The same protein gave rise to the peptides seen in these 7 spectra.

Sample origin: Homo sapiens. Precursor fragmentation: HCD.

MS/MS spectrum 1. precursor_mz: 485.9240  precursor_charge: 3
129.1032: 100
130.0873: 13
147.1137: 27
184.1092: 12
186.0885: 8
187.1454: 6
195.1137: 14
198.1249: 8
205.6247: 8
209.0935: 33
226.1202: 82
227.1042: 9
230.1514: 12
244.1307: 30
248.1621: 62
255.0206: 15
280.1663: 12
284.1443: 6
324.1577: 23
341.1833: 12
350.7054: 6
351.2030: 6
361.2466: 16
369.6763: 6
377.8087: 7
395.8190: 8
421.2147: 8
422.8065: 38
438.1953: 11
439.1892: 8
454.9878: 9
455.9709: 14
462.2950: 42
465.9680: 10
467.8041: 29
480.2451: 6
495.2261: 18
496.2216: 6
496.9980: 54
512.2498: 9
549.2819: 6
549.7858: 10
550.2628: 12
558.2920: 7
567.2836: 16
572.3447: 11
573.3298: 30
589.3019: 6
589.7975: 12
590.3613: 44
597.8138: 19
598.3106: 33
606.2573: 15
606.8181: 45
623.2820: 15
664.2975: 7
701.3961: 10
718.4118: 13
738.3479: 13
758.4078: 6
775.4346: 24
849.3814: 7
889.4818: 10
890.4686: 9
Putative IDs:
- DKPPENGQQTITK [99%]
Marked peaks: 129.10 is y1-H2O | 130.09 is y1-NH3 | 147.11 is y1 | 186.09 is GQ internal | 195.11 is PP internal | 226.12 is b2-H2O | 227.10 is b2-NH3 | 230.15 is y2-H2O | 244.13 is b2 | 248.16 is y2 | 284.14 is b5++ | 324.16 is b3-NH3 | 341.18 is b3 | 350.71 is y6-H2O++ | 361.25 is y3 | 369.68 is b7++ | 421.21 is b4-NH3 | 462.30 is y4 | 480.25 is p-NH3+++ | 495.23 is PPENG internal | 549.28 is y10-H2O++ | 558.29 is y10++ | 567.28 is b5 | 572.34 is y5-H2O | 573.33 is y5-NH3 | 597.81 is y11-H2O++ | 598.31 is y11-NH3++ | 606.82 is y11++ | 623.28 is PPENGQ internal | 664.30 is b6-NH3 | 718.41 is y6 | 738.35 is b7 | 758.41 is y7-NH3 | 775.43 is y7 | 849.38 is b8-NH3 | 889.48 is y8

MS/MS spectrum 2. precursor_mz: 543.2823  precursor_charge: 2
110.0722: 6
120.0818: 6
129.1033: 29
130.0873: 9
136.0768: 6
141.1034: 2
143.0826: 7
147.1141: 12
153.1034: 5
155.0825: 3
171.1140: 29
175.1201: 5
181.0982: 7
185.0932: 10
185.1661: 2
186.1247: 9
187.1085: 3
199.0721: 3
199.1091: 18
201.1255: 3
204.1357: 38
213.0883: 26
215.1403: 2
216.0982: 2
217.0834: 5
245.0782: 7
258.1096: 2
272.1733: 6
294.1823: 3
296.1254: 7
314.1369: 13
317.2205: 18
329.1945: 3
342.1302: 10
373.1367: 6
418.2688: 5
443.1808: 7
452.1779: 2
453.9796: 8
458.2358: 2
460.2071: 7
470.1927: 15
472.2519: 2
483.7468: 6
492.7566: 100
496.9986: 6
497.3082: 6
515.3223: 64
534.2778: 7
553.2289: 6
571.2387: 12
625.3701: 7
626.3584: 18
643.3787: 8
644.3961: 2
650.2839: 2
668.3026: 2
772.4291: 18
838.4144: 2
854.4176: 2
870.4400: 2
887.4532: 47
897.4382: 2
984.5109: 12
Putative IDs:
- TPDEQPTLGK [99%]
Marked peaks: 129.10 is y1-H2O | 130.09 is y1-NH3 | 147.11 is y1 | 171.11 is a2 | 181.10 is b2-H2O | 185.09 is PD-CO internal | 186.12 is y2-H2O | 187.11 is y2-NH3 | 199.11 is b2 | 204.14 is y2 | 213.09 is PD internal | 215.14 is TL internal | 217.08 is DE-CO internal | 245.08 is DE internal | 258.11 is EQ internal | 296.13 is b3-H2O | 314.14 is b3 | 317.22 is y3 | 342.13 is PDE internal | 373.14 is DEQ internal | 418.27 is y4 | 443.18 is b4 | 470.19 is PDEQ internal | 483.75 is y9-H2O++ | 492.76 is y9++ | 497.31 is y5-H2O | 515.32 is y5 | 534.28 is p-H2O++ | 553.23 is b5-H2O | 571.24 is b5 | 625.37 is y6-H2O | 626.36 is y6-NH3 | 643.38 is y6 | 650.28 is b6-H2O | 772.43 is y7 | 887.45 is y8 | 984.51 is y9

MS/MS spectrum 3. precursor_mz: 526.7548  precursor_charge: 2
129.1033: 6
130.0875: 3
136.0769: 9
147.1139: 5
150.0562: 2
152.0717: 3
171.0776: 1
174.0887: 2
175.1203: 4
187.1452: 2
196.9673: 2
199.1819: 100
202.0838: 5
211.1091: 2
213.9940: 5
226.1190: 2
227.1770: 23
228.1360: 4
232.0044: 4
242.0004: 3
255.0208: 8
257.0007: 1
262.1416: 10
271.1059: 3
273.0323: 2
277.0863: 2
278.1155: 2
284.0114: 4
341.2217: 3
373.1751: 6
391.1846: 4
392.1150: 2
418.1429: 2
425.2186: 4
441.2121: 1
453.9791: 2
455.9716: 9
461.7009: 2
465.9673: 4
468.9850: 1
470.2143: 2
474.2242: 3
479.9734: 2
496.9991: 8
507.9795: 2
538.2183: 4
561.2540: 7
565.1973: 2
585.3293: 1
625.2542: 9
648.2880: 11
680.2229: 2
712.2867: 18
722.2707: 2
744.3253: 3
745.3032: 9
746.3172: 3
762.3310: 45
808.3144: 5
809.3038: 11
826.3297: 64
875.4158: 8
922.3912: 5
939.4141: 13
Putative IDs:
- LLNSSM(+15.99)EDK [99%]
Marked peaks: 129.10 is y1-H2O | 130.09 is y1-NH3 | 147.11 is y1 | 174.09 is NS-CO internal | 199.18 is a2 | 202.08 is NS internal | 227.18 is b2 | 228.14 is LN internal | 262.14 is y2 | 277.09 is M(+15.99)E internal | 341.22 is b3 | 373.18 is y3-H2O | 391.18 is y3 | 392.12 is M(+15.99)ED internal | 461.70 is y8-NH3++ | 470.21 is y8++ | 474.22 is y4-CH4SO | 538.22 is y4 | 561.25 is y5-CH4SO | 625.25 is y5 | 648.29 is y6-CH4SO | 712.29 is y6 | 762.33 is y7-CH4SO | 808.31 is y7-H2O | 809.30 is y7-NH3 | 826.33 is y7 | 875.42 is y8-CH4SO | 922.39 is y8-NH3 | 939.41 is y8

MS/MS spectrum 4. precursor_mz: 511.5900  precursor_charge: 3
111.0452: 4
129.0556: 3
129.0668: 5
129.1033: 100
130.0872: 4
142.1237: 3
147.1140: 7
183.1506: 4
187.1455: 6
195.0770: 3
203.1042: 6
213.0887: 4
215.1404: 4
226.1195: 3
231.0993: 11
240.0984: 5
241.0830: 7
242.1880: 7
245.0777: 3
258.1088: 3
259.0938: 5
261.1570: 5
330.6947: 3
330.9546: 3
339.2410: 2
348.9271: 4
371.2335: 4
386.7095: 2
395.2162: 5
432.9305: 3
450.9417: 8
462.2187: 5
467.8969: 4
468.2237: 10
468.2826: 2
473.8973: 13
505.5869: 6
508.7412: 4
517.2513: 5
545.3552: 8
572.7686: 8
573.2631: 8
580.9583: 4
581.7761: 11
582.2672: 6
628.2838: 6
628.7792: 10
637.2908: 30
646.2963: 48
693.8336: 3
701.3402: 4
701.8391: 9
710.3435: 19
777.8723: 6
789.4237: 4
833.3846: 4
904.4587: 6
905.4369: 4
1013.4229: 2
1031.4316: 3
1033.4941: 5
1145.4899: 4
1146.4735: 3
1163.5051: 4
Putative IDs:
- LKEEEDEDRKNK [90%]
Marked peaks: 129.10 is y1-H2O | 130.09 is y1-NH3 | 147.11 is y1 | 231.10 is EE-CO internal | 241.08 is EE-H2O internal | 242.19 is b2 | 245.08 is ED internal | 259.09 is EE internal | 261.16 is y2 | 330.69 is y5++ | 371.23 is b3 | 395.22 is y6++ | 473.90 is y11+++ | 505.59 is p-H2O+++ | 508.74 is y8-NH3++ | 517.25 is y8++ | 545.36 is y4 | 572.77 is b9++ | 573.26 is y9-NH3++ | 581.78 is y9++ | 637.29 is y10-H2O++ | 646.30 is y10++ | 693.83 is b11++ | 701.34 is y11-H2O++ | 701.84 is y11-NH3++ | 710.34 is y11++ | 789.42 is y6 | 904.46 is y7 | 1033.49 is y8

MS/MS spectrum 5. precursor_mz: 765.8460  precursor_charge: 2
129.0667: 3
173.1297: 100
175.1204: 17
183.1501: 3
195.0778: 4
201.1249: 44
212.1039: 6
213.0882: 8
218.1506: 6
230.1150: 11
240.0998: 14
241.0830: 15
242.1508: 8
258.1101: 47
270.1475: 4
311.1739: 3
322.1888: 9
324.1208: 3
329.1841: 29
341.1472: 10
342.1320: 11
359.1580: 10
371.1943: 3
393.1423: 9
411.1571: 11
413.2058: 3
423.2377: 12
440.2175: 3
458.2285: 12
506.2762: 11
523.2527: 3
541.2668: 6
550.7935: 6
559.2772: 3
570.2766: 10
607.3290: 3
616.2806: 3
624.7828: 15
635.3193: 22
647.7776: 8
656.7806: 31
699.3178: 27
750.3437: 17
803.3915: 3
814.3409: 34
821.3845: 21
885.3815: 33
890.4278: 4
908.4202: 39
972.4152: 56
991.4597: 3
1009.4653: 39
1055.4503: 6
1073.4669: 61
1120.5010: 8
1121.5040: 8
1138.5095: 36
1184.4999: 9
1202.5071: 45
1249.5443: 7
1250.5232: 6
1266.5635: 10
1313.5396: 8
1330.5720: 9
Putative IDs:
- SLQETSADEM(+15.99)TFR [99%]
Marked peaks: 173.13 is a2 | 175.12 is y1 | 201.12 is b2 | 230.12 is QE-CO internal | 240.10 is QE-H2O internal | 242.15 is LQ internal | 258.11 is QE internal | 311.17 is b3-H2O | 322.19 is y2 | 329.18 is b3 | 341.15 is QET-H2O internal | 359.16 is QET internal | 371.19 is LQE internal | 423.24 is y3 | 440.22 is b4-H2O | 458.23 is b4 | 506.28 is y4-CH4SO | 541.27 is b5-H2O | 559.28 is b5 | 570.28 is y4 | 635.32 is y5-CH4SO | 656.78 is y11-H2O++ | 699.32 is y5 | 750.34 is y6-CH4SO | 814.34 is y6 | 821.38 is y7-CH4SO | 885.38 is y7 | 908.42 is y8-CH4SO | 972.42 is y8 | 1009.47 is y9-CH4SO | 1055.45 is y9-H2O | 1073.47 is y9 | 1138.51 is y10-CH4SO | 1184.50 is y10-H2O | 1202.51 is y10 | 1266.56 is y11-CH4SO | 1313.54 is y11-NH3 | 1330.57 is y11

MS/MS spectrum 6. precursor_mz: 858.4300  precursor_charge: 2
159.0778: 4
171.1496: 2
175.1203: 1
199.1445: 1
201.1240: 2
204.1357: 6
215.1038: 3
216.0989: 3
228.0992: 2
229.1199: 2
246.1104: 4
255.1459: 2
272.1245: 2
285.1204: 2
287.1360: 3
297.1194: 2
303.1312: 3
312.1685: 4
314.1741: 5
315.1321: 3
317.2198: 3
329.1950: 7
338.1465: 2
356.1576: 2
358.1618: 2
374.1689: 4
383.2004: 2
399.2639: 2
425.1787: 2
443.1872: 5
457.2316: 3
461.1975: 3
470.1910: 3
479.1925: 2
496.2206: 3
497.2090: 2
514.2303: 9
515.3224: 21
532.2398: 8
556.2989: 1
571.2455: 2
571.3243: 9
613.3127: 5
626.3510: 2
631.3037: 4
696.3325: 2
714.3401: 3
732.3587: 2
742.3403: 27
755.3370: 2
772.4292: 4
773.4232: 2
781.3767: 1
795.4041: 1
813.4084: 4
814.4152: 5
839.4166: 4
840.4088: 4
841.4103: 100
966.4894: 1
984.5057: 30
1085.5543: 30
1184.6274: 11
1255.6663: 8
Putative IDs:
- SASSQAVTPDEQPTLGK [99%]
Marked peaks: 159.08 is b2 | 204.14 is y2 | 228.10 is b3-H2O | 246.11 is b3 | 285.12 is SSQ-H2O internal | 287.14 is SQA internal | 303.13 is SSQ internal | 315.13 is b4-H2O | 317.22 is y3 | 374.17 is ASSQ internal | 443.19 is b5-H2O | 461.20 is b5 | 470.19 is PDEQ internal | 514.23 is b6-H2O | 515.32 is y5 | 532.24 is b6 | 626.35 is y6-NH3 | 631.30 is b7 | 714.34 is b8-H2O | 732.36 is b8 | 772.43 is y7 | 966.49 is y9-H2O | 984.51 is y9 | 1085.55 is y10 | 1184.63 is y11 | 1255.67 is y12

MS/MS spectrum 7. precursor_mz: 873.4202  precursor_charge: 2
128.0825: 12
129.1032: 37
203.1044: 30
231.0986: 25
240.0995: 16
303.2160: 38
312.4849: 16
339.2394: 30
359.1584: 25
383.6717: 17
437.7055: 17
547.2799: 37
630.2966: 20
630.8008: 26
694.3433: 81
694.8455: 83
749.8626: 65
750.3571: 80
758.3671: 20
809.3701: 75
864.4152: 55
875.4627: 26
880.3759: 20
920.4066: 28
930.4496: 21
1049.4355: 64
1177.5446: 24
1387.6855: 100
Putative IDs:
- TEQPLKEEEDEDRK [99%]
Marked peaks: 129.10 is y1-H2O | 203.10 is a2 | 231.10 is b2 | 303.22 is y2 | 339.24 is PLK internal | 359.16 is b3 | 547.28 is y4 | 694.34 is y11++ | 694.85 is y11++ 13C | 749.86 is y12-NH3++ | 758.37 is y12++ | 864.42 is p-H2O++ | 920.41 is y7 | 1049.44 is y8 | 1177.54 is y9 | 1387.69 is y11

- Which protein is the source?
  Ermin (ERMN, Q8TAM6).

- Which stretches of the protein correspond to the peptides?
  DKPPENGQQTITK (16-28), LLNSSMEDK (69-77), SLQETSADEMTFR (98-110), TEQPLKEEEDEDRK (135-148), LKEEEDEDRKNK (139-150), SASSQAVTPDEQPTLGK (230-246), TPDEQPTLGK (237-246).

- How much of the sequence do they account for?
  24% of the protein: 68 of 284 residues.